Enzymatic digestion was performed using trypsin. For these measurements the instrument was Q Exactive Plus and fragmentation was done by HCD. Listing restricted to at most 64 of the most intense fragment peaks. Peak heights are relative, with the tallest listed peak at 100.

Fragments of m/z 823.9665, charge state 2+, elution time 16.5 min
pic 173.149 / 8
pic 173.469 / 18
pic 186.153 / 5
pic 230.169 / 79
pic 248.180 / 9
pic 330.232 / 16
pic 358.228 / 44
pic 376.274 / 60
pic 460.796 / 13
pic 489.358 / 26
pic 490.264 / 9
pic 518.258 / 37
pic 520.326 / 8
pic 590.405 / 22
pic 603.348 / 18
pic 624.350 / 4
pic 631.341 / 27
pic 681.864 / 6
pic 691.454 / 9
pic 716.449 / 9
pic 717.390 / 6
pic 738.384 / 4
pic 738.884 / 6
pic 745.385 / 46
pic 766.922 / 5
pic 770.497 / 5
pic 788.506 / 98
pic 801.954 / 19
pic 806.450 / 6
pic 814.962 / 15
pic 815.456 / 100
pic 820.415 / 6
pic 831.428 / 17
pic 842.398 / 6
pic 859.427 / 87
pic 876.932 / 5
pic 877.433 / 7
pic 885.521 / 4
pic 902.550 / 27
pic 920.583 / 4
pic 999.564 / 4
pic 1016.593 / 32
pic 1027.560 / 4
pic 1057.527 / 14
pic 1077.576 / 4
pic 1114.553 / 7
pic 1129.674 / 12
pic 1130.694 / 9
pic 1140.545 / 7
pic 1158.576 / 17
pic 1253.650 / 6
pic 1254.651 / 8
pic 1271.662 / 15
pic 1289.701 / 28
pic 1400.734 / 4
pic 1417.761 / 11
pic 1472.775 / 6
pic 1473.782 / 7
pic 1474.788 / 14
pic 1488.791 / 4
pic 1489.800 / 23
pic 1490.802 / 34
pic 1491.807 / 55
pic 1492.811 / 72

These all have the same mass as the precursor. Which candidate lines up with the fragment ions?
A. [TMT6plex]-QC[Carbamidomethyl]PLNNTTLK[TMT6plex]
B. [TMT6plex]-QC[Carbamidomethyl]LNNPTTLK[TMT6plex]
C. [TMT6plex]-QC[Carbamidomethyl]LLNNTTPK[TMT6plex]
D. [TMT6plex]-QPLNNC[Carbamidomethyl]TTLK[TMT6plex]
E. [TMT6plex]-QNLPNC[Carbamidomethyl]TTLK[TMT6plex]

Final answer: B, [TMT6plex]-QC[Carbamidomethyl]LNNPTTLK[TMT6plex].

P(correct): 99%
Explained peaks:
- 376.274: y1
- 489.358: y2
- 590.405: y3
- 691.454: y4
- 788.506: y5
- 902.550: y6
- 1016.593: y7
- 1129.674: y8
- 1289.701: y9
- 358.228: b1
- 518.258: b2
- 631.341: b3
- 745.385: b4
- 859.427: b5
- 1057.527: b7
- 1158.576: b8
- 1271.662: b9
- 770.497: y5-18
- 885.521: y6-17
- 999.564: y7-17
- 842.398: b5-17
- 1253.650: b9-18
- 330.232: a1
- 490.264: a2
- 603.348: a3
- 717.390: a4
- 831.428: a5
- 814.962: prec-18^2+
- 815.456: prec-17^2+
- 230.169: cleaved tag
- 1254.651: b9-18 13C